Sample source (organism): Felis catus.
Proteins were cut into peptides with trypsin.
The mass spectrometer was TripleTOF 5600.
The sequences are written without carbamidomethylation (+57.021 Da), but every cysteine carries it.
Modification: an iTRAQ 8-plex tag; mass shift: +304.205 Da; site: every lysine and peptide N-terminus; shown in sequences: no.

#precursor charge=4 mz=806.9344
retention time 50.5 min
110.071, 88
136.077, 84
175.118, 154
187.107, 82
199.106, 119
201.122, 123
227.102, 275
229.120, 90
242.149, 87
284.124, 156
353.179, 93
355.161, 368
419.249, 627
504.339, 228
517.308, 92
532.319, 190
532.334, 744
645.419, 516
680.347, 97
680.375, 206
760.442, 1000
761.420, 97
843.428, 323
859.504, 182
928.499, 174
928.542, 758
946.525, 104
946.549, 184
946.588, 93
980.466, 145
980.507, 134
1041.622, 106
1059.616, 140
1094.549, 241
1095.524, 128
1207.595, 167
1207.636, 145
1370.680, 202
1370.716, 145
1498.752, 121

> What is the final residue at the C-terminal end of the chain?
R (arginine).

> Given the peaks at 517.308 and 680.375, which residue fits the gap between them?
The spacing of 163.067 matches tyrosine (Y), whose residue mass is 163.063.

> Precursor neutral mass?
3223.708 Da, which is the difference m/z − 1.00728 multiplied by 4.

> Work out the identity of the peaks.
110.071 = immonium H, 136.077 = immonium Y, 175.118 = y1, 187.107 = int VS, 199.106 = int PE-CO, 201.122 = int SL, 227.102 = int PE, 242.149 = int QL, 355.161 = int PEQ, 419.249 = b1, 504.339 = a2, 517.308 = y4, 532.334 = b2, 645.419 = b3, 680.375 = y5, 760.442 = b4, 843.428 = y6, 859.504 = b5, 928.542 = b6-H2O, 946.549 = b6, 980.507 = y7, 1041.622 = b7-H2O, 1059.616 = b7, 1094.549 = y8, 1207.636 = y9, 1370.680 = y10, 1498.752 = y11

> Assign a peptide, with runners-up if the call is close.
NLIDVSLLSPEQLQYLNHYYQTIR
Match probability: 99%
Alternative assignments: none found